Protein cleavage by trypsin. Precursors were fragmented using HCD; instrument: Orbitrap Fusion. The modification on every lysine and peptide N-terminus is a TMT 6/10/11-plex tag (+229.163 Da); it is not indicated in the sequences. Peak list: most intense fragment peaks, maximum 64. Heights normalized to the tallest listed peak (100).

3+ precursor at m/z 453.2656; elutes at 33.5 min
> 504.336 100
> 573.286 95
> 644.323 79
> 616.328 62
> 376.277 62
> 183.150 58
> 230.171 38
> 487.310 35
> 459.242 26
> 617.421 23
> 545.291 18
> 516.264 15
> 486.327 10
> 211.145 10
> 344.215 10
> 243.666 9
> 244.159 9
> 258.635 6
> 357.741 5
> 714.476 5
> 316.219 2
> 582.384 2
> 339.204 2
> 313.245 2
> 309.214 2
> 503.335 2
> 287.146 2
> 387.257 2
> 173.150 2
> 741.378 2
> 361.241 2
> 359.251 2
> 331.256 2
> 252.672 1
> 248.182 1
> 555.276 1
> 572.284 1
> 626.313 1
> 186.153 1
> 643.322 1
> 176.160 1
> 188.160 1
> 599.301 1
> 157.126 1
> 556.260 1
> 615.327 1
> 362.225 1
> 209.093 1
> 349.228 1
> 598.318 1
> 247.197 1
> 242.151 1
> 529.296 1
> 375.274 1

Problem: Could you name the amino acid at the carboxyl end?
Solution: Lysine, symbol K.

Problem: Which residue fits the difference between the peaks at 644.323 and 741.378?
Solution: Peak-to-peak difference 97.055; matches proline (P), residue mass 97.053.

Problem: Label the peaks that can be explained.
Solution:
504.34,y2
573.29,b4
644.32,b5
616.33,a5
376.28,y1
183.15,internal PI-CO
230.17,whole tag
487.31,y2-NH3
459.24,b2
617.42,y3
545.29,a4
516.26,b3
486.33,y2-H2O
211.15,internal PI
344.22,b1
244.16,y2-NH3^2
357.74,y4^2
714.48,y4
316.22,a1
339.20,internal PIQ
309.21,y3^2
741.38,b6
359.25,y1-NH3
252.67,y2^2
555.28,b4-H2O
626.31,b5-H2O
556.26,b4-NH3
349.23,y4-NH3^2
242.15,internal IQ

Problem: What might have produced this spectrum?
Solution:
#1 NDGGAPIQK, high, 99%

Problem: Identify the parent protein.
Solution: Bent, isoform F (bt, D1YSG0), residues 2826 to 2834 (shared; other genes: 1).